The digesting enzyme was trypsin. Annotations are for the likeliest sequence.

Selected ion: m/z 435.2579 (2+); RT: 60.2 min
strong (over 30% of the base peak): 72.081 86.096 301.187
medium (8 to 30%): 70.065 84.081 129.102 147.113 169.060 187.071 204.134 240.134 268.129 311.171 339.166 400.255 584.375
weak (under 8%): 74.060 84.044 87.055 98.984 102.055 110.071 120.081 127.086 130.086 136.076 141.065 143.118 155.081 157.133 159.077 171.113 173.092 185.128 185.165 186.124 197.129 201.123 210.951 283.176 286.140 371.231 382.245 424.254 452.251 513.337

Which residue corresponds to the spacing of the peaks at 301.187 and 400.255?
That is a gap of 99.068, so it matches valine (V) (residue mass 99.068).

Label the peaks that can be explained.
301.187 y3, 72.081 Imm-V, 86.096 Imm-L/I, 339.166 b4-H2O, 400.255 y4, 268.129 b3-H2O, 70.065 Imm-P, 147.113 y1, 204.134 y2, 129.102 y1-H2O, 187.071 b2, 84.081 Imm-K-NH3, 169.060 b2-H2O, 584.375 y6, 130.086 y1-NH3, 185.128 int(AL), 84.044 Imm-E-H2O, 102.055 a1, 283.176 y3-H2O, 157.133 int(AL-CO), 513.337 y5, 143.118 int(VA-CO), 452.251 b5-H2O, 286.140 b3, 186.124 y2-H2O, 155.081 int(PG), 159.077 a2, 171.113 int(VA), 197.129 int(VP), 382.245 y4-H2O, 127.086 int(PG-CO)

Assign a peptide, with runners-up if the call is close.
EGVALVPGK
How sure: 99%

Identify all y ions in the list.
y1, y2, y3, y4, y5 and y6.